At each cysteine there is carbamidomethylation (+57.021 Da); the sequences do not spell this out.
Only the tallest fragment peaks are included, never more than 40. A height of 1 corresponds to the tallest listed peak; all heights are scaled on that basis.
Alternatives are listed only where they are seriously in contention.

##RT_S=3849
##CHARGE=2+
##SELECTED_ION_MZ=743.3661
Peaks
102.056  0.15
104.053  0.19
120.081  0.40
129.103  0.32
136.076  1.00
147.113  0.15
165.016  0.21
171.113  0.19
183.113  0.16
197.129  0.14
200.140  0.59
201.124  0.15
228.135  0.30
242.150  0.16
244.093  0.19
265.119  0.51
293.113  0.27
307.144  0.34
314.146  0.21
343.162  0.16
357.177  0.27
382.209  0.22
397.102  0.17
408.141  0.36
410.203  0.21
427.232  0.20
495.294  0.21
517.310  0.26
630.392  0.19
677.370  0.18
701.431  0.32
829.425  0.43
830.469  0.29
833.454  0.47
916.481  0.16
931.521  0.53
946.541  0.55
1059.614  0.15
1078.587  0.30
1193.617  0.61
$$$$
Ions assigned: 517.310 (y(5)); 630.392 (y(6)); 701.431 (y(7)); 830.469 (y(8)); 931.521 (y(9)); 1078.587 (y(10)); 1193.617 (y(11)); 293.113 (b(2)); 408.141 (b(3)); 265.119 (a(2)); 242.150 (int. LAG); 102.056 (Imm-E); 120.081 (Imm-F); 136.076 (Imm-Y)
Proposed sequence: YEDFTEALTLAGR
Probability correct: 0.99
Elemental formula: C66H100N16O23
Theoretical neutral mass: 1484.7147 Da
Precursor error: +2.0 ppm
Cleavages seen: 7 of 12
Source protein: Dystrophin-like (LOC116295253, A0A6P8HTY3)
Location: 1577-1589
Order not fixed by the main ion series: Y1-E2, T9-R13

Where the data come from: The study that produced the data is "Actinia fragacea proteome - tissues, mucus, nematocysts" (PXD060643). Derived from Actinia fragacea. Sample conditions: extract: SDT buffer protein extract, trypsin digest. Digestion enzyme: trypsin. The peptide ions were fragmented by HCD; the mass spectrometer was Q Exactive HF.